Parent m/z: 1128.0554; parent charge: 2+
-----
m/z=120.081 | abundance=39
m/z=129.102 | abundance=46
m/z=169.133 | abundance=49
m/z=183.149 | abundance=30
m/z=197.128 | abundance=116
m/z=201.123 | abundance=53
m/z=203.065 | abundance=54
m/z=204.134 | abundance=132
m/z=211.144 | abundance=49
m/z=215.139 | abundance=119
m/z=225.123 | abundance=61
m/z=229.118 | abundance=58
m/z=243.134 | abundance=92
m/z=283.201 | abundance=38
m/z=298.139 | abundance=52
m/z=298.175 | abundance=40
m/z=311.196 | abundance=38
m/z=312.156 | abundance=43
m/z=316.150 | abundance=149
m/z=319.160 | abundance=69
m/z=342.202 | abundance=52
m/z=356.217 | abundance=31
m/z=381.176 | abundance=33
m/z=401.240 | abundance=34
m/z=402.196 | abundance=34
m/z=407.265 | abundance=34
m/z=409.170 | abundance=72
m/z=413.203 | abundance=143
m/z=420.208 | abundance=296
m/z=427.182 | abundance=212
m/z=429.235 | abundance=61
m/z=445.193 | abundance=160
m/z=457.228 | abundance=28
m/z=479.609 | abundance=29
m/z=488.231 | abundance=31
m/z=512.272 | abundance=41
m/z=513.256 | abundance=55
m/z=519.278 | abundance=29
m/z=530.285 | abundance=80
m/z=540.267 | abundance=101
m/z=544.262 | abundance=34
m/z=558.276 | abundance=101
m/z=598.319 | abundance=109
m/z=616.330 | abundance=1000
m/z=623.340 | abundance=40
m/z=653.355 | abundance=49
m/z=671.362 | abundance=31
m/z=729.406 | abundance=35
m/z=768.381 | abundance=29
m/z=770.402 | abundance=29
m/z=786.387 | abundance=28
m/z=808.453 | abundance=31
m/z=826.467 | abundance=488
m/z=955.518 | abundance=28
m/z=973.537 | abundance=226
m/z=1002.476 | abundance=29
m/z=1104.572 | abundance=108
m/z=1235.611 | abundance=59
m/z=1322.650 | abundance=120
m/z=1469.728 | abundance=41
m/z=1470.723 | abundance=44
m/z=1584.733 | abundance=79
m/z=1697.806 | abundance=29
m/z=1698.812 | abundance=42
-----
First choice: ELSDLLDFSMMFPLPVTN[Deamidated]GK, 99%
Chemical formula: C102H159N21O32S2 | Precursor mass error: +2.7 ppm | Share of listed intensity explained: 92% | Bond coverage: 16 of 19
Ions assigned: {"204.134": "y2", "319.160": "y3", "420.208": "y4", "519.278": "y5", "616.330": "y6", "729.406": "y7", "826.467": "y8", "973.537": "y9", "1104.572": "y10", "1235.611": "y11", "1322.650": "y12", "1469.728": "y13", "1584.733": "y14", "1697.806": "y15", "243.134": "b2", "445.193": "b4", "558.276": "b5", "671.362": "b6", "786.387": "b7", "129.102": "y1-H2O", "402.196": "y4-H2O", "598.319": "y6-H2O", "808.453": "y8-H2O", "955.518": "y9-H2O", "225.123": "b2-H2O", "312.156": "b3-H2O", "427.182": "b4-H2O", "540.267": "b5-H2O", "653.355": "b6-H2O", "768.381": "b7-H2O", "1002.476": "b9-H2O", "215.139": "a2", "530.285": "a5", "169.133": "int(PV-CO)", "183.149": "int(PL-CO)", "197.128": "int(PV)", "201.123": "int(LS)", "203.065": "int(SD)", "211.144": "int(PL)", "229.118": "int(DL)", "298.139": "int(LSD-H2O)", "298.175": "int(PVT)", "316.150": "int(LSD)", "342.202": "int(DLL)", "407.265": "int(PLPV)", "413.203": "int(PVTN[Deamidated])", "429.235": "int(LSDL)", "457.228": "int(DLLD)", "623.340": "int(PLPVTN[Deamidated])", "120.081": "imm(F)", "1470.723": "y13+i", "1698.812": "y15+i"}

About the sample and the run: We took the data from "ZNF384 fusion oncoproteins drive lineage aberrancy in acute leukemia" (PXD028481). Source organism: Homo sapiens. Protein digestion was performed with trypsin. Instrument = Q Exactive; fragmentation = HCD.